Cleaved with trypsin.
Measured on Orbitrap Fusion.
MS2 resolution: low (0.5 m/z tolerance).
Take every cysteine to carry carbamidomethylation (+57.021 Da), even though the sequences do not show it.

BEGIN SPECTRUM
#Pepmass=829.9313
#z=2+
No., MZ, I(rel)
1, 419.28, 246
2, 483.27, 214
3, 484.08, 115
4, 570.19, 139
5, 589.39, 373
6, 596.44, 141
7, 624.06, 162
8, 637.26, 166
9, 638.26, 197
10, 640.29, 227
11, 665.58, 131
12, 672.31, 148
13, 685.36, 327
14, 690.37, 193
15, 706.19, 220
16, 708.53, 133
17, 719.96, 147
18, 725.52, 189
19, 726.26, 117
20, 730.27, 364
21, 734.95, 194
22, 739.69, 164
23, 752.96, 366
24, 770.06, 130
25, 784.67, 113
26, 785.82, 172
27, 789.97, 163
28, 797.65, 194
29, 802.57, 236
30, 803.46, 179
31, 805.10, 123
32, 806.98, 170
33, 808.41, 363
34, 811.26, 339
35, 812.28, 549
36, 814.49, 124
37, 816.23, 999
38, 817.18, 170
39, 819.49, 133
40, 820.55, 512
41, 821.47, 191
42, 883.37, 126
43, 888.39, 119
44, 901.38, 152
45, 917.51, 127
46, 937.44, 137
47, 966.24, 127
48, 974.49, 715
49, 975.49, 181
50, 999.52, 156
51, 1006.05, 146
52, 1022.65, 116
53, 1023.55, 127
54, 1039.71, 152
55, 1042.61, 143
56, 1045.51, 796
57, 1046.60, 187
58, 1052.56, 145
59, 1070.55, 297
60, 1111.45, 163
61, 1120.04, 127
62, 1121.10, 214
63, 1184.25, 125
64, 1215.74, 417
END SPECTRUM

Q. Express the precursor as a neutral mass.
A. 1657.848 Da, which is the difference m/z − 1.00728 multiplied by 2.

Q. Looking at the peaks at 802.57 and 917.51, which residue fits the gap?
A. The gap equals 114.94 and corresponds to aspartate (D), which has a residue mass of 115.03.

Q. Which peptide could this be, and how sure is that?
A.
1. SLDQGLAGDNVGLLMR [very strong]

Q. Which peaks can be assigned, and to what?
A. 419.28 [y3], 483.27 [b5-H2O], 589.39 [y5], 685.36 [b7], 730.27 [y14^2], 802.57 [y7], 917.51 [y8], 974.49 [y9], 975.49 [y9 13C], 1045.51 [y10], 1046.60 [y10 13C], 1052.56 [b11-H2O], 1070.55 [b11], 1215.74 [y12]

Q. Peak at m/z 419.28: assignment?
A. The ion y3 accounts for m/z 419.28: the last 3 residues (LMR), charge 1+.

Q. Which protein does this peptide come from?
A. Elongation factor Tu (KP509_33G051100, A0A8T2QRC7), residues 321 to 336.

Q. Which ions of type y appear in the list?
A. y3, y5, y7, y8, y9, y10, y12 and y14.

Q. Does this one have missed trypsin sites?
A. No site was missed.